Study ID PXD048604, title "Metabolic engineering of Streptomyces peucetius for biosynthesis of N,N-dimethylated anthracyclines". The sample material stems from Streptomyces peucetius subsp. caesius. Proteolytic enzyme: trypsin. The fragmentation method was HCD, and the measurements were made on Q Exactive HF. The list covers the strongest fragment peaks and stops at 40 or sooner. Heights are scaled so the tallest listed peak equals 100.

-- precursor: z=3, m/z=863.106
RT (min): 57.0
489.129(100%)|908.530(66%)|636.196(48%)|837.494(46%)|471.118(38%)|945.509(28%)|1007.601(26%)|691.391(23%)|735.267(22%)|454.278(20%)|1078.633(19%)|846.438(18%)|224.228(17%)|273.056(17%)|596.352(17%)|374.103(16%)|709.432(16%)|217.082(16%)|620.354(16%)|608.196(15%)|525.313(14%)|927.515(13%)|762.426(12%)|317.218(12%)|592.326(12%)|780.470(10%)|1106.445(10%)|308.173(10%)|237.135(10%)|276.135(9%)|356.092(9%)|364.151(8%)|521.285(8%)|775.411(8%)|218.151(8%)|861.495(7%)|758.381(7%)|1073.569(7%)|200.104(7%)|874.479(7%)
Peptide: C(pyrocam)ETDFVAKGDKFQAVAGALAAHVAK (prob. 75%); else none of these (prob. 25%)
Measured neutral mass: 2586.296 Da
Fragment ions:
- b4, 489.13
- y10, 908.53
- b5, 636.20
- y9, 837.49
- b4-18, 471.12
- y11, 1007.60
- b6, 735.27
- y4, 454.28
- y12, 1078.63
- b2, 273.06
- y6, 596.35
- b3, 374.10
- y7, 709.43
- int(TD), 217.08
- y5, 525.31
- y3, 317.22
- y8, 780.47
- b10, 1106.45
- int(AHV), 308.17
- int(HV), 237.14
- int(FQ), 276.14
- b3-18, 356.09
- int(TDF), 364.15
- y2, 218.15
- int(QA), 200.10